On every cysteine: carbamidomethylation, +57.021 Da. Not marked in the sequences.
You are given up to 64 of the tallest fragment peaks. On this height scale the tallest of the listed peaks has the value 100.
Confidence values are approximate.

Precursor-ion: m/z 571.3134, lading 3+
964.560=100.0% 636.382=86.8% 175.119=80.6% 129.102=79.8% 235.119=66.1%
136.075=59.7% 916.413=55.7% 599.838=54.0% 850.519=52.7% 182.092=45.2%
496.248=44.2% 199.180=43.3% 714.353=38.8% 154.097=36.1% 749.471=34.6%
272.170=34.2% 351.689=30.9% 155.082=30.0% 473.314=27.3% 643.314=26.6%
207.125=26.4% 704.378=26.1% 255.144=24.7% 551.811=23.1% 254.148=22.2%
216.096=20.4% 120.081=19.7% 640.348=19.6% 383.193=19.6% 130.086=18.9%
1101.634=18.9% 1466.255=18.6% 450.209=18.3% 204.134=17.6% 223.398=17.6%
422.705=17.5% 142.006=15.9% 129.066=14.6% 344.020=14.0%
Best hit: QAVTNPHNTLYAVKR (secure)
Mods: none
Formula: C75H122N24O22
Error: +1.1 ppm
Cleavages seen: 8 of 14
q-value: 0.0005
Order not fixed by the main ion series: Q1-N5, A12-K14
Fragment assignments: 136.075 [imm Y]; 175.119 [y1]; 182.092 [b2-H2O]; 207.125 [int PH-CO]; 235.119 [int PH]; 383.193 [b4-NH3]; 422.705 [b8-H2O^2]; 450.209 [int TNPH]; 473.314 [y4]; 496.248 [b5-H2O]; 599.838 [y10^2]; 636.382 [y5]; 749.471 [y6]; 850.519 [y7]; 964.560 [y8]; 1101.634 [y9]

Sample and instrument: Proteolysis: trypsin. Spectra were recorded on Q Exactive using HCD fragmentation.